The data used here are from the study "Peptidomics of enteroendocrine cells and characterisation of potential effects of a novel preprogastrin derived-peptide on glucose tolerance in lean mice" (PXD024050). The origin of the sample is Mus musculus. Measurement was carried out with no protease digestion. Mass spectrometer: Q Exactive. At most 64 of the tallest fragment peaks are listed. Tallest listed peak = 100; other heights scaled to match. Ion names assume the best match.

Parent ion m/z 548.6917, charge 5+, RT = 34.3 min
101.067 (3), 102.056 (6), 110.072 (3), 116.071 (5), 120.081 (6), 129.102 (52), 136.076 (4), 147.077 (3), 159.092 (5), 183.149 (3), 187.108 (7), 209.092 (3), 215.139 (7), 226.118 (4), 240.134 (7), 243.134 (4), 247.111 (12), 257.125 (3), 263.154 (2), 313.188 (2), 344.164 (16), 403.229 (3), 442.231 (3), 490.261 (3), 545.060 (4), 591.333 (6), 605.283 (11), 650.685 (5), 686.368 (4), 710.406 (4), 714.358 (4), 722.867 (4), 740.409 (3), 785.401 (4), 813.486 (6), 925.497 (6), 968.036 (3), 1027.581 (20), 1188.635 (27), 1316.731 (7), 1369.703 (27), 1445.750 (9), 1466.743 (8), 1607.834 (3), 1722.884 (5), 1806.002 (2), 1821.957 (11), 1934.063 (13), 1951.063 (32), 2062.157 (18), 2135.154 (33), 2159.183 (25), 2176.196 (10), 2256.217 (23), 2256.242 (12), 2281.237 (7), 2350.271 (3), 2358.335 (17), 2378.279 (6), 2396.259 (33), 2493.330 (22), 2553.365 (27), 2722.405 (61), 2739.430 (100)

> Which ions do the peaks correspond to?
102.056 -> E immonium, 120.081 -> F immonium, 136.076 -> Y immonium, 159.092 -> W immonium, 403.229 -> y3, 490.261 -> b3, 605.283 -> b4, 650.685 -> y16^3+, 740.409 -> y12^2+, 1188.635 -> y10, 1316.731 -> y11, 1607.834 -> y13, 1722.884 -> y14, 1821.957 -> y15, 2135.154 -> y18, 2553.365 -> y21, 2739.430 -> precursor

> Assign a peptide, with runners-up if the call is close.
WFRDGKKVDQYKGKRDLESLRD (very high, 99%)

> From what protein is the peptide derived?
Thioredoxin domain-containing protein 5 (Txndc5, Q91W90), residues 253 to 274.

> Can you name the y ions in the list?
y3, y10, y11, y12, y13, y14, y15, y16, y18 and y21.